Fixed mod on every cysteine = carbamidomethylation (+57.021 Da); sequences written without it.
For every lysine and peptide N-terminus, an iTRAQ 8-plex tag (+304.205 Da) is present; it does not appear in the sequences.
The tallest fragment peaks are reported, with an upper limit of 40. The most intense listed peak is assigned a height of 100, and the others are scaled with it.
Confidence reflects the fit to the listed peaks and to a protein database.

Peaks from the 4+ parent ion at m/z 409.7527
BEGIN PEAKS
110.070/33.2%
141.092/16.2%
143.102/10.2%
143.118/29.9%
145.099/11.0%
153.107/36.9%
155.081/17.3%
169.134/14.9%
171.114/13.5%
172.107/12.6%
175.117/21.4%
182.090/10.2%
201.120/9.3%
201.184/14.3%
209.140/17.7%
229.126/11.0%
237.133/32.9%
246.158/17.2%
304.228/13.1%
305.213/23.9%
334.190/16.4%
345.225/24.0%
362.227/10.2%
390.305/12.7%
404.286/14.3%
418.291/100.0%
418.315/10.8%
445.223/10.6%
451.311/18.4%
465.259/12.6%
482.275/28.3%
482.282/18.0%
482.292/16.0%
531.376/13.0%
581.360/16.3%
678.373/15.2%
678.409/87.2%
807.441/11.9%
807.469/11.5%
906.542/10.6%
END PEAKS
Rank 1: LLQAVEPVHVAR - near certain, 99%
PTMs: only the fixed ones
Chemical formula: C67[13C]7H126N21[15N]O19
Monoisotopic mass: 1634.9775 Da
Precursor error: +2.6 ppm
Protein: 26S proteasome non-ATPase regulatory subunit 5 (PSMD5, A0ABI7X074)
Species: Felis catus
Stretches of unproven order: Q3-V5
Ion assignments:
418.29,b1
678.41,y6
110.07,imm. H
237.13,int VH
143.12,int AV-CO
345.23,y3
305.21,intact tag
175.12,y1
482.28,y4
209.14,int VH-CO
246.16,y2
581.36,y5
171.11,int AV
531.38,b2
390.31,a1
465.26,y4-NH3
807.44,y7
229.13,y2-NH3

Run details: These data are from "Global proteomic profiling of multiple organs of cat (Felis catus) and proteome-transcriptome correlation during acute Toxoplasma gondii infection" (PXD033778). The sample originates from Felis catus. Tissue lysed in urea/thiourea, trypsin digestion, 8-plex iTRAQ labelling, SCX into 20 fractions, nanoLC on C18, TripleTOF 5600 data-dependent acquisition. Experimental condition: time: 7 days post-infection. enzyme=trypsin. Tandem mass spectra were obtained on TripleTOF 5600.